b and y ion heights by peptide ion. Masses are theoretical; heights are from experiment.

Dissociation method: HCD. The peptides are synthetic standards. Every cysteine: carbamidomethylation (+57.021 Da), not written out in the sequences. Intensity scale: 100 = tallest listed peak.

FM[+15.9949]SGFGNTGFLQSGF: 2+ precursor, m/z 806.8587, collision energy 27
peak_mz = 166.086 | i = 100 | ion = y1
peak_mz = 223.108 | i = 56 | ion = y2
peak_mz = 295.111 | i = 28 | ion = b2
peak_mz = 310.140 | i = 69 | ion = y3
peak_mz = 382.143 | i = 11 | ion = b3
peak_mz = 438.198 | i = 48 | ion = y4
peak_mz = 439.165 | i = 12 | ion = b4
peak_mz = 551.282 | i = 25 | ion = y5
peak_mz = 586.233 | i = 17 | ion = b5
peak_mz = 698.351 | i = 7 | ion = y6
peak_mz = 755.372 | i = 7 | ion = y7
peak_mz = 757.297 | i = 17 | ion = b7
peak_mz = 856.420 | i = 11 | ion = y8
peak_mz = 858.345 | i = 12 | ion = b8
peak_mz = 915.367 | i = 28 | ion = b9
peak_mz = 1062.435 | i = 47 | ion = b10
peak_mz = 1175.519 | i = 22 | ion = b11
peak_mz = 1303.578 | i = 15 | ion = b12

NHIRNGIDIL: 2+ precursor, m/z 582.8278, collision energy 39
peak_mz = 132.102 | i = 23 | ion = y1
peak_mz = 245.186 | i = 7 | ion = y2
peak_mz = 252.109 | i = 54 | ion = b2
peak_mz = 318.172 | i = 3 | ion = b5++
peak_mz = 346.683 | i = 11 | ion = b6++
peak_mz = 365.193 | i = 11 | ion = b3
peak_mz = 403.225 | i = 3 | ion = b7++
peak_mz = 460.738 | i = 42 | ion = b8++
peak_mz = 521.294 | i = 4 | ion = b4
peak_mz = 635.337 | i = 4 | ion = b5
peak_mz = 692.359 | i = 11 | ion = b6
peak_mz = 800.462 | i = 12 | ion = y7
peak_mz = 805.443 | i = 6 | ion = b7
peak_mz = 913.547 | i = 23 | ion = y8
peak_mz = 920.470 | i = 100 | ion = b8

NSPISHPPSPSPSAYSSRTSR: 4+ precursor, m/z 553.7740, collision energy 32
peak_mz = 175.119 | i = 2 | ion = y1
peak_mz = 202.082 | i = 17 | ion = b2
peak_mz = 367.185 | i = 1 | ion = b7++
peak_mz = 371.188 | i = 9 | ion = y10+++
peak_mz = 432.549 | i = 6 | ion = y12+++
peak_mz = 464.236 | i = 2 | ion = y8++
peak_mz = 493.911 | i = 4 | ion = y14+++
peak_mz = 499.251 | i = 7 | ion = b5
peak_mz = 507.754 | i = 6 | ion = b10++
peak_mz = 526.262 | i = 65 | ion = y15+++
peak_mz = 556.278 | i = 39 | ion = y10++
peak_mz = 571.948 | i = 9 | ion = y16+++
peak_mz = 599.796 | i = 10 | ion = b12++
peak_mz = 600.959 | i = 9 | ion = y17+++
peak_mz = 636.310 | i = 1 | ion = b6
peak_mz = 638.654 | i = 15 | ion = y18+++
peak_mz = 648.321 | i = 28 | ion = y12++
peak_mz = 671.005 | i = 72 | ion = y19+++
peak_mz = 691.837 | i = 11 | ion = y13++
peak_mz = 700.015 | i = 4 | ion = y20+++
peak_mz = 740.363 | i = 32 | ion = y14++
peak_mz = 788.889 | i = 100 | ion = y15++
peak_mz = 857.419 | i = 3 | ion = y16++
peak_mz = 900.935 | i = 3 | ion = y17++